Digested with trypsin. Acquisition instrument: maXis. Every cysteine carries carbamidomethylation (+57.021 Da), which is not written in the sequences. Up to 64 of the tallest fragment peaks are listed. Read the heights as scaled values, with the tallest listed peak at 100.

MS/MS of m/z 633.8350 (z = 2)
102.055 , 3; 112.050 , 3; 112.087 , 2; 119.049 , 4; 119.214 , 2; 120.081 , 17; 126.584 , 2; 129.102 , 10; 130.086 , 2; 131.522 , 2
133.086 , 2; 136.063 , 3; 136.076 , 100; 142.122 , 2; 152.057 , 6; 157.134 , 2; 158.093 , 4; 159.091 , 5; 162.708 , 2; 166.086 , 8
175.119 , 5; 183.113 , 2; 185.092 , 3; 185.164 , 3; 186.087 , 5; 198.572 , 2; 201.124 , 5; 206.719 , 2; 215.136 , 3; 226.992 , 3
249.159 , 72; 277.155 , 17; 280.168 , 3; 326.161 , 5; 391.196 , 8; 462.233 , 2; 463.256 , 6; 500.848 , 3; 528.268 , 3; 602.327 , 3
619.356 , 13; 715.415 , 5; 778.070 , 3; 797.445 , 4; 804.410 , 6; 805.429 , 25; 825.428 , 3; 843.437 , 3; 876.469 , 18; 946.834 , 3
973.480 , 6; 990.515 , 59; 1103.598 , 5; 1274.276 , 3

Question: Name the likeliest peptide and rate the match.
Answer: YLNAWRPSLF
Probability: 99%
Other candidates: none

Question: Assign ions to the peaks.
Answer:
Imm-R-NH3	112.087
Imm-F	120.081
Imm-Y	136.076
int(NA-CO)	158.093
Imm-W	159.091
y1	166.086
int(SL-H2O)	183.113
int(PS)	185.092
int(NA)	186.087
int(SL)	201.124
a2	249.159
b2	277.155
b3	391.196
b4	462.233
y4	463.256
int(NAWR)	528.268
y5-NH3	602.327
y5	619.356
b6	804.410
y6	805.429
y7	876.469
y8-NH3	973.480
y8	990.515
y9	1103.598

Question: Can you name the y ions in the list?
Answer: y1, y4, y5, y6, y7, y8 and y9.

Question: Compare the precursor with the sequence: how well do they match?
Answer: The m/z calculates to 633.8351, so the error is -0.2 ppm.

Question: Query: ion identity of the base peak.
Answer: The signal at m/z 136.076 corresponds to Imm-Y, namely the immonium ion of tyrosine.